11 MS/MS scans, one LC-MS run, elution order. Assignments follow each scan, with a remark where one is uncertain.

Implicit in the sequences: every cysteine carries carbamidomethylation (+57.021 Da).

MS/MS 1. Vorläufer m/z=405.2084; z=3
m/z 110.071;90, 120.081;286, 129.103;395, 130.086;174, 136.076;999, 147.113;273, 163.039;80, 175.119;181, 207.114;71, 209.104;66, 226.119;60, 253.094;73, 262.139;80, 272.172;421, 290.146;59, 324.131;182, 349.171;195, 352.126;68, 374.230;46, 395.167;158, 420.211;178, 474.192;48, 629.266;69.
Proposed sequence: no confident match
Several fragments fit a peptide of similar m/z: AHDAYAYASDK/3 at m/z 404.52, with y1 147.113, b2 209.104, y2 262.139, b3 324.131, y3 349.171, b4 395.167, y4 420.211, b6 629.266

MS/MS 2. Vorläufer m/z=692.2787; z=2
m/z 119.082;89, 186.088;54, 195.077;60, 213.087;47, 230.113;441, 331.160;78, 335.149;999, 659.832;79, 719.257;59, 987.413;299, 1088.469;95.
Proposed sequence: QSDCSDGWLCR
Posterior probability: 35%
Also possible: none close
Peak annotations:
m/z 119.082;89 (unassigned), 186.088;54 (unassigned), 195.077;60 (unassigned), 213.087;47 (unassigned), 230.113;441 (unassigned), 331.160;78 (unassigned), 335.149;999 (y2), 659.832;79 (unassigned), 719.257;59 (unassigned), 987.413;299 (unassigned), 1088.469;95 (unassigned).

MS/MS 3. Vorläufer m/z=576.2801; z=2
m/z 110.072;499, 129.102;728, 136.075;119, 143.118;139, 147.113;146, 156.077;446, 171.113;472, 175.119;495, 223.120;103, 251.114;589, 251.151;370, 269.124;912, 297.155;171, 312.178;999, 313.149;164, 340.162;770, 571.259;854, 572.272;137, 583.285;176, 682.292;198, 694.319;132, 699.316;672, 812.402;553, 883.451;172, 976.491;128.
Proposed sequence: none found

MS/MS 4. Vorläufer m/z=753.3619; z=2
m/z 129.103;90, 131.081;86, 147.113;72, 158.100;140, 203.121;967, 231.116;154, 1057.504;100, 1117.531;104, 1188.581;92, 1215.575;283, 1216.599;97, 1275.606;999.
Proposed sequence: MVSEKMAGGENPAGK
Posterior probability: 60%
Also possible: none close
Peak annotations:
m/z 129.103;90 (y1-H2O), 131.081;86 (unassigned), 147.113;72 (y1), 158.100;140 (unassigned), 203.121;967 (a2), 231.116;154 (b2), 1057.504;100 (unassigned), 1117.531;104 (unassigned), 1188.581;92 (y12), 1215.575;283 (unassigned), 1216.599;97 (unassigned), 1275.606;999 (y13).

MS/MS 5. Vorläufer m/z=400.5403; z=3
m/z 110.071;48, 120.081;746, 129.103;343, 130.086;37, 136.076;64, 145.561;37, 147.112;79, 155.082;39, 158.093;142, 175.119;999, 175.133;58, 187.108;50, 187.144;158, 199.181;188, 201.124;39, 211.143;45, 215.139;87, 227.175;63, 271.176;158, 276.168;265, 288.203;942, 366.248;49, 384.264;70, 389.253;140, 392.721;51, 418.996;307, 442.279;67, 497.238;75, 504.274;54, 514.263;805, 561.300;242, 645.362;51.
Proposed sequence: FKESFGDLTR
Posterior probability: 90%
Also possible: none close
Modifications: none; Formula: C54H82N14O17; Protein's organism: Solanum lycopersicum; Order taken from the database: F1-K2, E3-F5, L8-T9
Peak annotations:
m/z 110.071;48 (unassigned), 120.081;746 (immonium F), 129.103;343 (unassigned), 130.086;37 (unassigned), 136.076;64 (unassigned), 145.561;37 (unassigned), 147.112;79 (unassigned), 155.082;39 (unassigned), 158.093;142 (y1-NH3), 175.119;999 (y1), 175.133;58 (unassigned), 187.108;50 (unassigned), 187.144;158 (unassigned), 199.181;188 (unassigned), 201.124;39 (unassigned), 211.143;45 (unassigned), 215.139;87 (unassigned), 227.175;63 (unassigned), 271.176;158 (unassigned), 276.168;265 (b2), 288.203;942 (unassigned), 366.248;49 (unassigned), 384.264;70 (unassigned), 389.253;140 (y3), 392.721;51 (unassigned), 418.996;307 (unassigned), 442.279;67 (unassigned), 497.238;75 (unassigned), 504.274;54 (y4), 514.263;805 (unassigned), 561.300;242 (y5), 645.362;51 (unassigned).

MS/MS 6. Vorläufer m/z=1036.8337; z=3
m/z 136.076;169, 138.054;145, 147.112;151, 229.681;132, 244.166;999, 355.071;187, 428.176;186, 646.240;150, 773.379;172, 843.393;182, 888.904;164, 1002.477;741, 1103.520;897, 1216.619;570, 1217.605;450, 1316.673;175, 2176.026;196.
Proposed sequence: ETPSQDINNKDTISSYVLTGDDTQEIPK
Posterior probability: 60%
Also possible: none close
Peak annotations:
m/z 136.076;169 (immonium Y), 138.054;145 (unassigned), 147.112;151 (y1), 229.681;132 (unassigned), 244.166;999 (y2), 355.071;187 (unassigned), 428.176;186 (int PSQD), 646.240;150 (unassigned), 773.379;172 (unassigned), 843.393;182 (unassigned), 888.904;164 (b16-NH3++), 1002.477;741 (y9), 1103.520;897 (y10), 1216.619;570 (y11), 1217.605;450 (y22-NH3++), 1316.673;175 (unassigned), 2176.026;196 (unassigned).

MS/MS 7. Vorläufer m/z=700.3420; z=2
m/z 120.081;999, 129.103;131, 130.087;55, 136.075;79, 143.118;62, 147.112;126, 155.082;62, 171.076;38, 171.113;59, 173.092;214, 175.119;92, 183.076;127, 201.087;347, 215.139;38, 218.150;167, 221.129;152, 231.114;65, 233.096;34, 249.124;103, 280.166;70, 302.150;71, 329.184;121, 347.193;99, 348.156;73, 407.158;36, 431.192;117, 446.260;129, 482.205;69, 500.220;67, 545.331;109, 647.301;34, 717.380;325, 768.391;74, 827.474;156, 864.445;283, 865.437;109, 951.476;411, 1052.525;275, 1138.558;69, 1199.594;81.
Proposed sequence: unknown

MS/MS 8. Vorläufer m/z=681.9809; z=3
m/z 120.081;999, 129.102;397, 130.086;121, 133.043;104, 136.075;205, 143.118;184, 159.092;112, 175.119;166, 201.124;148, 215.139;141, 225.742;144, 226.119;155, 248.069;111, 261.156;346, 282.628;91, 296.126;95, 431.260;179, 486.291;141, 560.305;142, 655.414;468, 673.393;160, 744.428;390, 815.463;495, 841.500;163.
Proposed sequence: unassigned

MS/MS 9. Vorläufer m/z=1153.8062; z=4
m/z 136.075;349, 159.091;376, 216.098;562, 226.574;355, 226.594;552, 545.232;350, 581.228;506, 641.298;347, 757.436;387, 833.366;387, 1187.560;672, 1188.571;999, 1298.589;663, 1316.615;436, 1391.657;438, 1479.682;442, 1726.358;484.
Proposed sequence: unidentified

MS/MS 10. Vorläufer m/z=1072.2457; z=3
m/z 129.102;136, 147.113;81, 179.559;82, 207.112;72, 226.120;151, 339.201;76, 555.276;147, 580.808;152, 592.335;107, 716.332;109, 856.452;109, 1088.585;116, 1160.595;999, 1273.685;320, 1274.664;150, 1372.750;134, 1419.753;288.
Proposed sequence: none found

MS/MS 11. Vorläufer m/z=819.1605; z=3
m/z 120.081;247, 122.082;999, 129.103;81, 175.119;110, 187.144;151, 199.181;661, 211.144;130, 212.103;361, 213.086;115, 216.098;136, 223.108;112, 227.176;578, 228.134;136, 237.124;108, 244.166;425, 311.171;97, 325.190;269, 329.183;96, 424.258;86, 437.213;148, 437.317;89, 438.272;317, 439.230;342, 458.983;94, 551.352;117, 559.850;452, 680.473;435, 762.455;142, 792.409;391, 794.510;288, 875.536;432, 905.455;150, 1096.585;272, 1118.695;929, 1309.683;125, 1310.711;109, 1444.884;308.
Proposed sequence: no confident match

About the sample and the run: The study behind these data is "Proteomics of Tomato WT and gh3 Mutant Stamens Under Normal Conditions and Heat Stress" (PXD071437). Organism(s): Solanum lycopersicum. Experimental condition: strain: Micro-Tom; material: stamens from 10 mm floral buds. Proteolysis was carried out with trypsin. The instrument was Q Exactive.